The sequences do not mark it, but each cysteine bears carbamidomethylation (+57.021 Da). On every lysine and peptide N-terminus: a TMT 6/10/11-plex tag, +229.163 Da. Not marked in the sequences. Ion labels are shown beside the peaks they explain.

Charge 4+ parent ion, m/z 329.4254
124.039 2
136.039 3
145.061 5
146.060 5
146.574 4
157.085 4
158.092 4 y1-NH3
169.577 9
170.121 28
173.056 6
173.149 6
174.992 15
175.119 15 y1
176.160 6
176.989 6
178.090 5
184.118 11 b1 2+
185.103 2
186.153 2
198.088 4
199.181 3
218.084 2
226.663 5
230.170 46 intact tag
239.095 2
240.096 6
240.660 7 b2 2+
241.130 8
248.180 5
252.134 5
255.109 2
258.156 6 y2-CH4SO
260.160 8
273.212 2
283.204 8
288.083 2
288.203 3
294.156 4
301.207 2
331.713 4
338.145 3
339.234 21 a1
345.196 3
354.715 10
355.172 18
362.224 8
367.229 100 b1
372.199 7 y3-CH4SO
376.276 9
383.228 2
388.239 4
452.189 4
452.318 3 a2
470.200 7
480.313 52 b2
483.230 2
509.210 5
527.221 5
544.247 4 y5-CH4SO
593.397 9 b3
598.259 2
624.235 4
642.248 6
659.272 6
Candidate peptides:
#1 HLLNGDNM(+15.99)R (85%)
#2 anything else (15%)
Mods: oxidation on M8
Calculated mass: 1313.6713 Da
Precursor mass error: +0.9 ppm
Backbone bonds with an ion: 4 of 8
Stretches of unproven order: N4-M8

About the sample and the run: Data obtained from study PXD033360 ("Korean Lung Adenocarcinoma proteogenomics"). The origin of the sample is Homo sapiens. Recorded for this sample: material: lung tissue; clinical group: never-smoker lung adenocarcinoma without EGFR or ALK alteration; extract: tryptic peptides, high-pH reversed-phase fraction, global proteome; fraction: 14. The peptides come from proteins digested with trypsin. MS2 spectra: HCD, acquired on Q Exactive.